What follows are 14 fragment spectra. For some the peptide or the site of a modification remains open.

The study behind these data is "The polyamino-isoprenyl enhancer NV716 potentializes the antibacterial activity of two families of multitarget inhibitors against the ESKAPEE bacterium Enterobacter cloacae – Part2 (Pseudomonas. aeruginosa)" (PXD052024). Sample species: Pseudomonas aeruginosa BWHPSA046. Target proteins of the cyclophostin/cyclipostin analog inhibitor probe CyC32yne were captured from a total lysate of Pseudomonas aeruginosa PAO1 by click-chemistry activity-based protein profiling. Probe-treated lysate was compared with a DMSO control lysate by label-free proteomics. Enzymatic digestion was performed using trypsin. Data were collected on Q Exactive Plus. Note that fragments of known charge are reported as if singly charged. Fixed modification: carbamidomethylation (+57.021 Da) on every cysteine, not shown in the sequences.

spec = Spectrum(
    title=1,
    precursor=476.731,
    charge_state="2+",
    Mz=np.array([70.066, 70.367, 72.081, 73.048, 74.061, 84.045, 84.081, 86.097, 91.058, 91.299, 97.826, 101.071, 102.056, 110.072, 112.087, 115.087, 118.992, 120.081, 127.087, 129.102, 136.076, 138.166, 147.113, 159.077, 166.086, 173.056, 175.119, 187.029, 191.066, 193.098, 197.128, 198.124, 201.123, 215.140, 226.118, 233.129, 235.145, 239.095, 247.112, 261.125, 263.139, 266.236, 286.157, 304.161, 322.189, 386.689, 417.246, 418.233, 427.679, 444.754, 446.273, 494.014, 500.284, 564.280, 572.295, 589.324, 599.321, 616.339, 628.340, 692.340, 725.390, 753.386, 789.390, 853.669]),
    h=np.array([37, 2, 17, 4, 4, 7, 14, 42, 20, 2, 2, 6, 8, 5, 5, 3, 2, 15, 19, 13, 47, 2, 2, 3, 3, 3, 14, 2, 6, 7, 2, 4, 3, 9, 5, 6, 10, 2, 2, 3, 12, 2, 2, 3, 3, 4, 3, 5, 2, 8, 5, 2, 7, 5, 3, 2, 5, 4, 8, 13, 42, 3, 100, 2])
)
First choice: YPQM(+15.99)LER
Confidence: very high
Runners-up: none
PTMs: oxidation on M4
Annotation:
m/z 175.119: y1
m/z 304.161: y2
m/z 417.246: y3
m/z 564.280: y4
m/z 692.340: y5
m/z 789.390: y6
m/z 261.125: b2
m/z 500.284: y4-CH4SO
m/z 628.340: y5-CH4SO
m/z 725.390: y6-CH4SO
m/z 386.689: y6-NH3 2+
m/z 233.129: a2
m/z 198.124: int PQ-CO
m/z 226.118: int PQ
m/z 70.066: immonium P
m/z 84.045: immonium E-H2O
m/z 86.097: immonium L/I
m/z 101.071: immonium Q
m/z 102.056: immonium E
m/z 112.087: immonium R-NH3
m/z 136.076: immonium Y

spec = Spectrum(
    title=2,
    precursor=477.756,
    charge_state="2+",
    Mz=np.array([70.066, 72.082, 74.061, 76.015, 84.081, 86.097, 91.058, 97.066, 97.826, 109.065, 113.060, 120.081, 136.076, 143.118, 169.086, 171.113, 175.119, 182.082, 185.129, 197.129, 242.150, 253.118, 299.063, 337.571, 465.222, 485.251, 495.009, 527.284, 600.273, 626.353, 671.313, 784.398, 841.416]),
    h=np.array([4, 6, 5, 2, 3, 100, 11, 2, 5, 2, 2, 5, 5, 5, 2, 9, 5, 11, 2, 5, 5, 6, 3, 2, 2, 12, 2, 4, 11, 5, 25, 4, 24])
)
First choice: LGLADYFR
Confidence: very high
Runners-up: none
PTMs: none
Annotation:
m/z 175.119: y1
m/z 485.251: y3
m/z 600.273: y4
m/z 671.313: y5
m/z 784.398: y6
m/z 841.416: y7
m/z 171.113: b2
m/z 143.118: a2
m/z 185.129: int LA
m/z 242.150: int GLA
m/z 86.097: immonium L/I
m/z 120.081: immonium F
m/z 136.076: immonium Y

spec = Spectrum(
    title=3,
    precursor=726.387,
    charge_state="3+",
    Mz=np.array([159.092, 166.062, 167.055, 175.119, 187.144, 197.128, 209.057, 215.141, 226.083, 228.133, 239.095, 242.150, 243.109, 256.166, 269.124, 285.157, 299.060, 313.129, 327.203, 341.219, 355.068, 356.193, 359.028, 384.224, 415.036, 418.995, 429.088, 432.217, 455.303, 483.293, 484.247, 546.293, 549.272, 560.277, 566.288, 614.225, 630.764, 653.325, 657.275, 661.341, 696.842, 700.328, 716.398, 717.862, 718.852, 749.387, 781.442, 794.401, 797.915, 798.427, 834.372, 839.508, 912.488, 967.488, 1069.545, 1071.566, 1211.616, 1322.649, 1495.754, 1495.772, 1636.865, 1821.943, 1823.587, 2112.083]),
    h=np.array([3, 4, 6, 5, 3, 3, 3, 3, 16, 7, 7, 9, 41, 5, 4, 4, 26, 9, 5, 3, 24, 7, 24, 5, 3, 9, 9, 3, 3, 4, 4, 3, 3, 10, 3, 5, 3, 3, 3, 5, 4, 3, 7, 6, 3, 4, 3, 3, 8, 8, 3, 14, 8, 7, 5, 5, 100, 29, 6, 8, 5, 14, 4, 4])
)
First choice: NQIGAVVGVQPFGGHGLSGTGPK
Confidence: high
Runners-up: none
PTMs: none
Annotation:
m/z 546.293: y6
m/z 716.398: y8
m/z 967.488: y11
m/z 1211.616: y13
m/z 1495.772: y16
m/z 797.915: y17 2+
m/z 1821.943: y20
m/z 243.109: b2
m/z 356.193: b3
m/z 484.247: b5
m/z 384.224: y4-H2O
m/z 549.272: y12-NH3 2+
m/z 1322.649: y14-NH3
m/z 661.341: y14-H2O 2+
m/z 226.083: b2-NH3
m/z 566.288: b6-NH3
m/z 228.133: int VQ
m/z 242.150: int QI
m/z 256.166: int VVG
m/z 285.157: int GVQ
m/z 327.203: int GAVV
m/z 341.219: int IGAV

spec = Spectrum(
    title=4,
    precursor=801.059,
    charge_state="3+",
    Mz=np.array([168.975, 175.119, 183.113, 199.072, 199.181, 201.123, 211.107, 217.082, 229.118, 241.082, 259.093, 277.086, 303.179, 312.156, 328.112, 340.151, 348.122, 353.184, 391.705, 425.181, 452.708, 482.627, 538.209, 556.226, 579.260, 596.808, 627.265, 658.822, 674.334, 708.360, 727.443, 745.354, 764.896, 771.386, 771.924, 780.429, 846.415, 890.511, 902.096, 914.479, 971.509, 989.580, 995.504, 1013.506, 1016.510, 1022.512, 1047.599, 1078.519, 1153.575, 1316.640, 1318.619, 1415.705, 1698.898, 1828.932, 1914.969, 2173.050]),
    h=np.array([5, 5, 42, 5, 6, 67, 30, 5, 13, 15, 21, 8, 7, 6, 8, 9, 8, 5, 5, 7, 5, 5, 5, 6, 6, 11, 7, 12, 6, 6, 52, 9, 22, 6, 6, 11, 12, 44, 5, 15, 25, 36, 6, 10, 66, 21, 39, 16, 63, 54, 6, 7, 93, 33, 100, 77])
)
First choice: EVEESEGLLVYHGLTAQNEQR
Confidence: very high
Runners-up: none
PTMs: none
Annotation:
m/z 175.119: y1
m/z 303.179: y2
m/z 674.334: y5
m/z 745.354: y6
m/z 846.415: y7
m/z 1016.510: y9
m/z 1153.575: y10
m/z 1316.640: y11
m/z 658.822: y11 2+
m/z 1415.705: y12
m/z 708.360: y12 2+
m/z 764.896: y13 2+
m/z 1698.898: y15
m/z 914.479: y16 2+
m/z 1914.969: y17
m/z 1022.512: y18 2+
m/z 2173.050: y19
m/z 229.118: b2
m/z 1013.506: y18-H2O 2+
m/z 1078.519: y19-NH3 2+
m/z 211.107: b2-H2O
m/z 340.151: b3-H2O
m/z 556.226: b5-H2O
m/z 201.123: a2
m/z 199.072: int ES-H2O
m/z 217.082: int ES
m/z 241.082: int EE-H2O
m/z 259.093: int EE

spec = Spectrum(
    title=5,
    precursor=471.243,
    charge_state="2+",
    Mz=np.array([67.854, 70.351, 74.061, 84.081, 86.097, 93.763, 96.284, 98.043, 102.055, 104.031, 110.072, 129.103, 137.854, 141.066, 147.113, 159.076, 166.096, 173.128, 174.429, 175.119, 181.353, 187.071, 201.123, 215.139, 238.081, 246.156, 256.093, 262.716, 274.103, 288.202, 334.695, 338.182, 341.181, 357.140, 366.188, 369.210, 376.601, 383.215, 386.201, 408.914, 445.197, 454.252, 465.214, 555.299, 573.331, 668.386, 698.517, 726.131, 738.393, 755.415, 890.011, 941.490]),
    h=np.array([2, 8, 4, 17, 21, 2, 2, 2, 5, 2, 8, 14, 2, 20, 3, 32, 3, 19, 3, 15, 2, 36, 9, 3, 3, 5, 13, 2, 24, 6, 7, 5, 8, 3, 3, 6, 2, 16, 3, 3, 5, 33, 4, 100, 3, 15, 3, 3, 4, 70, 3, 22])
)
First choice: GESLTAHAR
Confidence: very high
Runners-up: none
PTMs: none
Annotation:
m/z 175.119: y1
m/z 246.156: y2
m/z 383.215: y3
m/z 454.252: y4
m/z 555.299: y5
m/z 668.386: y6
m/z 334.695: y6 2+
m/z 755.415: y7
m/z 187.071: b2
m/z 274.103: b3
m/z 366.188: y3-NH3
m/z 738.393: y7-NH3
m/z 369.210: y7-H2O 2+
m/z 256.093: b3-H2O
m/z 159.076: a2
m/z 173.128: int SL-CO
m/z 201.123: int SL
m/z 215.139: int LT
m/z 74.061: immonium T
m/z 86.097: immonium L/I
m/z 102.055: immonium E
m/z 110.072: immonium H

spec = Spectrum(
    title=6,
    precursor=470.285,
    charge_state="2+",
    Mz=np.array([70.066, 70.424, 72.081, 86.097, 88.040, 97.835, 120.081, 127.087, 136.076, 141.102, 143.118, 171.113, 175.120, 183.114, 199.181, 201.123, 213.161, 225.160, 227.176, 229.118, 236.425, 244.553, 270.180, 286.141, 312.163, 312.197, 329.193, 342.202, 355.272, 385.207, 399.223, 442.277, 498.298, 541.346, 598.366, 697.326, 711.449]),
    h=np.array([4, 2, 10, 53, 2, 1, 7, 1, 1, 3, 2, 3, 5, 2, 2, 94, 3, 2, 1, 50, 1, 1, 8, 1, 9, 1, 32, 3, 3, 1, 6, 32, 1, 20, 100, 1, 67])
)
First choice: DILGVIPGR
Confidence: very high
Runners-up: none
PTMs: none
Annotation:
m/z 175.120: y1
m/z 329.193: y3
m/z 442.277: y4
m/z 541.346: y5
m/z 598.366: y6
m/z 711.449: y7
m/z 229.118: b2
m/z 342.202: b3
m/z 399.223: b4
m/z 312.163: y3-NH3
m/z 88.040: a1
m/z 201.123: a2
m/z 143.118: int LG-CO
m/z 171.113: int LG
m/z 199.181: int IL-CO
m/z 213.161: int VI
m/z 227.176: int IL
m/z 270.180: int LGV
m/z 70.066: immonium P
m/z 72.081: immonium V
m/z 86.097: immonium L/I

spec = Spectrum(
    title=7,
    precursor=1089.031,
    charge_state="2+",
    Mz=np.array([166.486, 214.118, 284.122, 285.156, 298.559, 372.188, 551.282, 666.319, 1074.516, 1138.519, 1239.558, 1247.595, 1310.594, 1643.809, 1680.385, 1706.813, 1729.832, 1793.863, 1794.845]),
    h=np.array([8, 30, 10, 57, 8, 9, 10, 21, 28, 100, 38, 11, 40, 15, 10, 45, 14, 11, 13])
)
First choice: VNAVSPADIATPM(+15.99)LDYQAER
Confidence: high
Runners-up: none
PTMs: oxidation on M13
Annotation:
m/z 666.319: y5
m/z 1138.519: y9
m/z 1239.558: y10
m/z 1310.594: y11
m/z 1706.813: y15
m/z 1793.863: y16
m/z 214.118: b2
m/z 285.156: b3
m/z 1074.516: y9-CH4SO
m/z 1729.832: y16-CH4SO
m/z 551.282: b6-NH3
m/z 284.122: int PAD
m/z 372.188: int NAVS

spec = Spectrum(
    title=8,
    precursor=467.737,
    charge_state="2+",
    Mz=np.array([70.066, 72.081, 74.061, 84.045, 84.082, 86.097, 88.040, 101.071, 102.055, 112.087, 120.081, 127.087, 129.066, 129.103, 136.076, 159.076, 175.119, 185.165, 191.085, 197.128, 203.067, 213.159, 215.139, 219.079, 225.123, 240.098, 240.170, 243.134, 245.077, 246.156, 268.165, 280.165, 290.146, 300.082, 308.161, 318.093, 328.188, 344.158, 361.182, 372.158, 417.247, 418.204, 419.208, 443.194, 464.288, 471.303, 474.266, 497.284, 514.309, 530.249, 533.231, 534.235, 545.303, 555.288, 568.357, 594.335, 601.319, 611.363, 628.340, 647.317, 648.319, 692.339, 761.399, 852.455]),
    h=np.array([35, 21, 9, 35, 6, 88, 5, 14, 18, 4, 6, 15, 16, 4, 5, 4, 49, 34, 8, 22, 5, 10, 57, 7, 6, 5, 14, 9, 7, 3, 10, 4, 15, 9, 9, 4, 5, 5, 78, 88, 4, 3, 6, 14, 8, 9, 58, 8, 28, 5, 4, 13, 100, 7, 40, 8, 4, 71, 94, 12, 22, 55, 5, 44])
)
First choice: EIM(+15.99)ALADR
Confidence: very high
Runners-up: none
PTMs: oxidation on M3
Annotation:
m/z 175.119: y1
m/z 290.146: y2
m/z 361.182: y3
m/z 474.266: y4
m/z 545.303: y5
m/z 692.339: y6
m/z 243.134: b2
m/z 344.158: y3-NH3
m/z 628.340: y6-CH4SO
m/z 225.123: b2-H2O
m/z 372.158: b3-H2O
m/z 443.194: b4-H2O
m/z 102.055: a1
m/z 215.139: a2
m/z 191.085: int M(+15.99)A-CO
m/z 219.079: int M(+15.99)A
m/z 84.045: immonium E-H2O
m/z 86.097: immonium L/I
m/z 88.040: immonium D
m/z 112.087: immonium R-NH3

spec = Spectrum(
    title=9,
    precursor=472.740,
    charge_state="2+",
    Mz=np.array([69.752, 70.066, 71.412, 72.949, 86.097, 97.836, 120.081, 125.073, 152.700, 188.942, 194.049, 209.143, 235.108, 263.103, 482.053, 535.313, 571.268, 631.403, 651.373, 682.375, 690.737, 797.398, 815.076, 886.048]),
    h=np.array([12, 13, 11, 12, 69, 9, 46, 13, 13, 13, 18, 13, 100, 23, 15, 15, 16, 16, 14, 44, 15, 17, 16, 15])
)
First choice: DFFSSLTK
Confidence: high
Runners-up: none
PTMs: none
Annotation:
m/z 535.313: y5
m/z 682.375: y6
m/z 263.103: b2
m/z 235.108: a2
m/z 86.097: immonium L/I
m/z 120.081: immonium F

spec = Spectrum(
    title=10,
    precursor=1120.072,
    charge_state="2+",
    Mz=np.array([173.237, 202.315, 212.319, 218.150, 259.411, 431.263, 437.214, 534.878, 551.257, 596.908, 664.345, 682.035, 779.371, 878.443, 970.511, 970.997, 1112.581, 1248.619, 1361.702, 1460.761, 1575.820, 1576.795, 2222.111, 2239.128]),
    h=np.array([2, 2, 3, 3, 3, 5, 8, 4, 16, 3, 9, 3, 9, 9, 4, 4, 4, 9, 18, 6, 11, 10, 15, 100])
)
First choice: LDQHPSTVGMVARVCLATGAR
Confidence: low
Runners-up: none
Annotation:
m/z 1361.702: y13
m/z 1460.761: y14
m/z 779.371: b7
m/z 878.443: b8

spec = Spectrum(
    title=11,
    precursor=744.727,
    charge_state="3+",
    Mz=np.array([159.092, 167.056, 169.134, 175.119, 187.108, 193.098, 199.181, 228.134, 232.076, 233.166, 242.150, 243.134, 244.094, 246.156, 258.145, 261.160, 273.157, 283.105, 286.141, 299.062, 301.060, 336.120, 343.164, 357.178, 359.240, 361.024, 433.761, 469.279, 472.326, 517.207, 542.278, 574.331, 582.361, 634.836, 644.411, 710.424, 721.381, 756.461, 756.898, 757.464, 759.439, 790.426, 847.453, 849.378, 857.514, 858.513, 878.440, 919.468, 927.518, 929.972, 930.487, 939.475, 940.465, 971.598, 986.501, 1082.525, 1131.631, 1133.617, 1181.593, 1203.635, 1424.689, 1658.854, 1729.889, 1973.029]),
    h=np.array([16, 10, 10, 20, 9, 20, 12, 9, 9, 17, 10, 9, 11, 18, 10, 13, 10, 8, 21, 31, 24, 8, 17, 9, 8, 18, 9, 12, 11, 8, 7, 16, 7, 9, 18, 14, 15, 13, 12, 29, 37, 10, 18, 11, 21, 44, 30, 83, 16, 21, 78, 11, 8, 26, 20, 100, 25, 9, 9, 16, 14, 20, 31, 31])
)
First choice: FLLEAFATAPERPSLLDADR
Confidence: high
Runners-up: none
PTMs: none
Annotation:
m/z 175.119: y1
m/z 634.836: y11 2+
m/z 1658.854: y15
m/z 1729.889: y16
m/z 929.972: y17 2+
m/z 261.160: b2
m/z 574.331: b5
m/z 756.898: b14-H2O 2+
m/z 233.166: a2

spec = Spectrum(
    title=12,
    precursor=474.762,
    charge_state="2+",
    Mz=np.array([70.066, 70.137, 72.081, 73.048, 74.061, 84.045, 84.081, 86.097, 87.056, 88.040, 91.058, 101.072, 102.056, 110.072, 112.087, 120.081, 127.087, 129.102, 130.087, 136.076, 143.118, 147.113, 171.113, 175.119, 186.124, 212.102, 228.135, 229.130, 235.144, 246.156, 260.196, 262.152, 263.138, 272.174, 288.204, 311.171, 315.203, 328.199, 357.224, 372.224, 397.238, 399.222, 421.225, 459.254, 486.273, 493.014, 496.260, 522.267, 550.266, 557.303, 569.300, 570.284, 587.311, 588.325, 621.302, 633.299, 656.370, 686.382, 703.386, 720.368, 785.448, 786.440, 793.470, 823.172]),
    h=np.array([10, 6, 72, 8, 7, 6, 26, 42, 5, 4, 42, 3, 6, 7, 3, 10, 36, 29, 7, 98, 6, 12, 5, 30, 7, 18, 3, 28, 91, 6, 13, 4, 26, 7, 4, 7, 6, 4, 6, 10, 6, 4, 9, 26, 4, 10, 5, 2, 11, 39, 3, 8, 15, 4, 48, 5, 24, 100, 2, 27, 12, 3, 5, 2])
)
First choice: YVVQSGPAK
Confidence: very high
Runners-up: none
PTMs: none
Annotation:
m/z 147.113: y1
m/z 315.203: y3
m/z 372.224: y4
m/z 459.254: y5
m/z 587.311: y6
m/z 686.382: y7
m/z 785.448: y8
m/z 263.138: b2
m/z 129.102: y1-H2O
m/z 130.087: y1-NH3
m/z 569.300: y6-H2O
m/z 570.284: y6-NH3
m/z 235.144: a2
m/z 228.135: int VQ
m/z 70.066: immonium P
m/z 72.081: immonium V
m/z 84.045: immonium Q-NH3
m/z 84.081: immonium K-NH3
m/z 101.072: immonium Q
m/z 136.076: immonium Y

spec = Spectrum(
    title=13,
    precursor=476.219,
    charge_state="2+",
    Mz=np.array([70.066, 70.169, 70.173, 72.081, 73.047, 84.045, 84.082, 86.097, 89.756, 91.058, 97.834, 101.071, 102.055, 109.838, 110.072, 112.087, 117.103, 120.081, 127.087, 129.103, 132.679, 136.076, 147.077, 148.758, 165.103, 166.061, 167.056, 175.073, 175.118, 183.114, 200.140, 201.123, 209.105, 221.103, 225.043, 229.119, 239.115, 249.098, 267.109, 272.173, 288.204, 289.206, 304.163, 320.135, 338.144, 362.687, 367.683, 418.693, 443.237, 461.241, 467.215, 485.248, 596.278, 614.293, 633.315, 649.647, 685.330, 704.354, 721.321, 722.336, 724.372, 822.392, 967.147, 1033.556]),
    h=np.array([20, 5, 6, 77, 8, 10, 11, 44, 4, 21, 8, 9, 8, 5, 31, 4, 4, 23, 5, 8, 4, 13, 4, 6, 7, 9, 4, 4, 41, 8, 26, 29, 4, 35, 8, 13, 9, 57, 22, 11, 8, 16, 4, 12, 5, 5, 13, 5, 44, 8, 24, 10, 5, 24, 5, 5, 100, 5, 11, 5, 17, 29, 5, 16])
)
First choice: EHAEYFR
Confidence: very high
Runners-up: none
PTMs: none
Annotation:
m/z 175.118: y1
m/z 485.248: y3
m/z 614.293: y4
m/z 685.330: y5
m/z 822.392: y6
m/z 267.109: b2
m/z 338.144: b3
m/z 596.278: y4-H2O
m/z 249.098: b2-H2O
m/z 320.135: b3-H2O
m/z 102.055: a1
m/z 239.115: a2
m/z 467.215: p-H2O 2+
m/z 84.045: immonium E-H2O
m/z 110.072: immonium H
m/z 112.087: immonium R-NH3
m/z 120.081: immonium F
m/z 136.076: immonium Y

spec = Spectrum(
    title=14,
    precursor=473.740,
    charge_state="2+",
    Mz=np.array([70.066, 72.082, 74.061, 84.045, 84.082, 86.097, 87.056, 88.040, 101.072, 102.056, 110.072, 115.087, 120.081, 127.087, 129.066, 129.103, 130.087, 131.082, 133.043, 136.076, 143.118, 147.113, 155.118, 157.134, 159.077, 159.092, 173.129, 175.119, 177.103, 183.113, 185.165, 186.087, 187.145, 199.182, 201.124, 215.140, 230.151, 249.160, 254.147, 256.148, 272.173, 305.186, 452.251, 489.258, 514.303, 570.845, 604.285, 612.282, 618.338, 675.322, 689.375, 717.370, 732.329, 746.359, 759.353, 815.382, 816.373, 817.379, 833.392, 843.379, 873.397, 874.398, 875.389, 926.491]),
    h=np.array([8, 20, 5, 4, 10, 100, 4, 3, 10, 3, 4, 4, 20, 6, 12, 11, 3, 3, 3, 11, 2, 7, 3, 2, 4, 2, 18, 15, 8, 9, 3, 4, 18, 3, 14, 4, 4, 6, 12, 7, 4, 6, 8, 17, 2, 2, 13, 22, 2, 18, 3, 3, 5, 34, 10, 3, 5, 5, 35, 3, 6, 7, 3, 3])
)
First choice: LSAADWQR
Confidence: very high
Runners-up: none
PTMs: none
Annotation:
m/z 175.119: y1
m/z 489.258: y3
m/z 604.285: y4
m/z 675.322: y5
m/z 746.359: y6
m/z 833.392: y7
m/z 201.124: b2
m/z 815.382: y7-H2O
m/z 816.373: y7-NH3
m/z 183.113: b2-H2O
m/z 254.147: b3-H2O
m/z 173.129: a2
m/z 131.082: int SA-CO
m/z 159.077: int SA
m/z 84.045: immonium Q-NH3
m/z 86.097: immonium L/I
m/z 88.040: immonium D
m/z 101.072: immonium Q
m/z 159.092: immonium W
m/z 817.379: y7-NH3 isotope